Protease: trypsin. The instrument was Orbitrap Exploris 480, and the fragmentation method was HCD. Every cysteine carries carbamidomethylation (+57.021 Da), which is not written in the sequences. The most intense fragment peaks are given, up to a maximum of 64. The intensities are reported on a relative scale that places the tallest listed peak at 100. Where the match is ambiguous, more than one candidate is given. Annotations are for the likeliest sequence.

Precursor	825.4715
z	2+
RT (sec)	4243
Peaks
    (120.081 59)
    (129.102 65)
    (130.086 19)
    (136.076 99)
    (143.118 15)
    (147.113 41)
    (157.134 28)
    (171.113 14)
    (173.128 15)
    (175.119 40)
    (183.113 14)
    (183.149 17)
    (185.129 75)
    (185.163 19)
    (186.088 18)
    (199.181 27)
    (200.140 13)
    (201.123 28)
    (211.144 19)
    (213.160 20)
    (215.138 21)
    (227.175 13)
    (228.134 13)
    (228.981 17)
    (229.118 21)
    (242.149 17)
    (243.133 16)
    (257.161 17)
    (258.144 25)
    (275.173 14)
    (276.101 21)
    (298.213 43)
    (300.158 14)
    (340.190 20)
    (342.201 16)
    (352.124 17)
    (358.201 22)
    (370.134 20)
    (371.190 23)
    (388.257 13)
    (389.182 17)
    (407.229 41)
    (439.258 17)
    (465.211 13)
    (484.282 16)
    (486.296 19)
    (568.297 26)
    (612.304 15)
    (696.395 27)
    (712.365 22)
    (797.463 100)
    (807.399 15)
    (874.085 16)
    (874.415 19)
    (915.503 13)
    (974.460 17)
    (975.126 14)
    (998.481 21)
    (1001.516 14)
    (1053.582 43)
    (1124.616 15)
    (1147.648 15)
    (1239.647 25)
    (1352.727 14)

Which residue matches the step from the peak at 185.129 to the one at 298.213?
Here the gap is 113.084, a match for leucine or isoleucine (L/I) with its residue mass of 113.084.

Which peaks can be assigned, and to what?
185.129 b2
1053.582 y9
298.213 b3
157.134 a2
696.395 y6-H2O
568.297 internal PLEVE
1239.647 y11
358.201 y3
340.190 y3-H2O
486.296 y4
439.258 internal PLEV
243.133 y2-H2O
342.201 internal LID
1124.616 y10
1352.727 y12
300.158 internal IDA

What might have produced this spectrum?
IALIDAPLEVEKPEL (0.99)

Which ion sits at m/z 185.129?
At m/z 185.129 the ion is b2, which denotes the first 2 residues (IA), charge 1+.

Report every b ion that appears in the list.
b2 and b3.

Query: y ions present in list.
y3, y4, y9, y10, y11 and y12.

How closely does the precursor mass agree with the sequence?
Calculated m/z: 825.4716; error: -0.2 ppm.